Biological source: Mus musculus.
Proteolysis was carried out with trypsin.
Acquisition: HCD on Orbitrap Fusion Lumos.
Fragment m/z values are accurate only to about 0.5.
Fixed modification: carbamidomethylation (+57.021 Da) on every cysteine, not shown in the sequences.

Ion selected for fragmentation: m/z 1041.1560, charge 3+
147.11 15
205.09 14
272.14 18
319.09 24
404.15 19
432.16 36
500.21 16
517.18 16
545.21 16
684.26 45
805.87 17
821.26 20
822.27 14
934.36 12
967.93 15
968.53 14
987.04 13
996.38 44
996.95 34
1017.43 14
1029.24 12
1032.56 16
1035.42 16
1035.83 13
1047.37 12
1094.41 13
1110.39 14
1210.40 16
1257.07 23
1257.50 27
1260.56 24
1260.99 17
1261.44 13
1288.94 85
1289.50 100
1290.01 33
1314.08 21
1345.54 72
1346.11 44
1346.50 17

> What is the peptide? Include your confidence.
{"GM(ox)NLLGGDENLGPEVGM(ox)QETLLHPGEEPR": "very high, 99%"}

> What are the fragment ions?
- 272.14: y2
- 684.26: y6
- 821.26: y7
- 934.36: y8
- 1047.37: y9
- 805.87: y14^2
- 967.93: y17^2
- 996.38: y18^2
- 1110.39: y20^2
- 1260.99: y23^2
- 1289.50: y24^2
- 1345.54: y25^2
- 205.09: b2
- 319.09: b3
- 432.16: b4
- 545.21: b5
- 1017.43: b10
- 1094.41: b21^2
- 404.15: a4
- 1035.42: parent-H2O^3

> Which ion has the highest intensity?
m/z: 1289.50 | Ion: y24^2 | Description: the last 24 residues (GGDENLGPEVGMQETLLHPGEEPR), charge 2+

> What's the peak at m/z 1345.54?
The peak at m/z 1345.54 is the ion y25^2, which here means the last 25 residues (LGGDENLGPEVGMQETLLHPGEEPR), charge 2+.